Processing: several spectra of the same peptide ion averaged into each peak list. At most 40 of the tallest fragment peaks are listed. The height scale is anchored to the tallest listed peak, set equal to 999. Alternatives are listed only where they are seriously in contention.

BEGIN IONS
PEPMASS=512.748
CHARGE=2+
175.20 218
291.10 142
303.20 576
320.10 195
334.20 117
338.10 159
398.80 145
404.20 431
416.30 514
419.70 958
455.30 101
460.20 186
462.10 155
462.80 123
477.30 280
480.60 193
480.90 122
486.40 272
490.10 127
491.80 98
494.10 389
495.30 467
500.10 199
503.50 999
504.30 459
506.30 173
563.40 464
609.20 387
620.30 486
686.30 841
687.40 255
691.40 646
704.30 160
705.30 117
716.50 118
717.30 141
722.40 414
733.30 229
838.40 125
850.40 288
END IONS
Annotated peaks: 175.20 -> y(1); 303.20 -> y(2); 334.20 -> b(3); 416.30 -> y(3); 419.70 -> y(6)²⁺; 455.30 -> y(7)²⁺; 462.10 -> b(4); 503.50 -> p-H2O²⁺; 563.40 -> y(4); 609.20 -> b(5); 691.40 -> y(5); 704.30 -> b(6)-H2O; 722.40 -> b(6); 838.40 -> y(6); 850.40 -> b(7)
First choice: DAM(ox)QFIQR
Estimated probability: 99%
Also possible: none close
Elemental formula: C43H69N13O14S
Share of listed intensity explained: 49%
Cleavages seen: 7 of 7
Residues whose order the peaks leave open: none

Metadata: Sample species: Schizosaccharomyces pombe. MS/MS fragmentation: CID. MS2 resolution: low (0.5 m/z tolerance).